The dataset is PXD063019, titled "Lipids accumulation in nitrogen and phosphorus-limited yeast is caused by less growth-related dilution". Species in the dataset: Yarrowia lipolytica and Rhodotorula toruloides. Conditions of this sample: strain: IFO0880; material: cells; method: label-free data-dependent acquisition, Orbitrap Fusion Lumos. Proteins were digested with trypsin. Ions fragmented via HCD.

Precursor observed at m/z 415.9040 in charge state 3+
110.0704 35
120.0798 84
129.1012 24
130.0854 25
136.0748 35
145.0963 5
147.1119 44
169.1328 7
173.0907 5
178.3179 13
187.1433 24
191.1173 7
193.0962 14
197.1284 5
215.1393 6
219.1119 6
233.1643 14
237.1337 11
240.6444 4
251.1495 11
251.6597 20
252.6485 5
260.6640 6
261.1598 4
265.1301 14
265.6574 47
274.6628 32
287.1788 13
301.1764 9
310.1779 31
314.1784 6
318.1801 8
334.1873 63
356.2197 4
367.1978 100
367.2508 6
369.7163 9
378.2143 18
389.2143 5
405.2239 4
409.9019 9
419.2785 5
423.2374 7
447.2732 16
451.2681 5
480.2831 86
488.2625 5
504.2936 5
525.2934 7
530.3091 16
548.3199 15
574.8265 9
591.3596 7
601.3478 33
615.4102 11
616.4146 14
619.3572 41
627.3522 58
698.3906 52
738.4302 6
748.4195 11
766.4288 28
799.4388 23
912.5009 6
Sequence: HISLPAFLGYK
Match confidence: 0.45
Competing matches: HISLPALFGYK, 0.30; something unlisted, 0.25
The order of two neighbouring residues is in doubt.
Neutral mass: 1244.690 Da
Interpreted peaks (top candidate):
110.0704 35 immonium H
120.0798 84 immonium F
129.1012 24 y1-H2O
130.0854 25 y1-NH3
136.0748 35 immonium Y
145.0963 5 ?
147.1119 44 y1
169.1328 7 ?
173.0907 5 ?
178.3179 13 ?
187.1433 24 ?
191.1173 7 internal-AF-CO
193.0962 14 ?
197.1284 5 ?
215.1393 6 ?
219.1119 6 internal-AF
233.1643 14 internal-FL-CO
237.1337 11 ?
240.6444 4 y4++
251.1495 11 b2
251.6597 20 ?
252.6485 5 ?
260.6640 6 ?
261.1598 4 internal-FL
265.1301 14 ?
265.6574 47 b5-H2O++
274.6628 32 b5++
287.1788 13 ?
301.1764 9 b6-H2O++
310.1779 31 y2
314.1784 6 y5++
318.1801 8 internal-FLG
334.1873 63 ?
356.2197 4 ?
367.1978 100 y3
367.2508 6 ?
369.7163 9 ?
378.2143 18 ?
389.2143 5 ?
405.2239 4 ?
409.9019 9 prec-H2O+++
419.2785 5 ?
423.2374 7 ?
447.2732 16 ?
451.2681 5 b4
480.2831 86 y4
488.2625 5 ?
504.2936 5 ?
525.2934 7 ?
530.3091 16 b5-H2O
548.3199 15 b5
574.8265 9 ?
591.3596 7 a6
601.3478 33 b6-H2O
615.4102 11 ?
616.4146 14 ?
619.3572 41 b6
627.3522 58 y5
698.3906 52 y6
738.4302 6 a7
748.4195 11 b7-H2O
766.4288 28 b7
799.4388 23 ?
912.5009 6 ?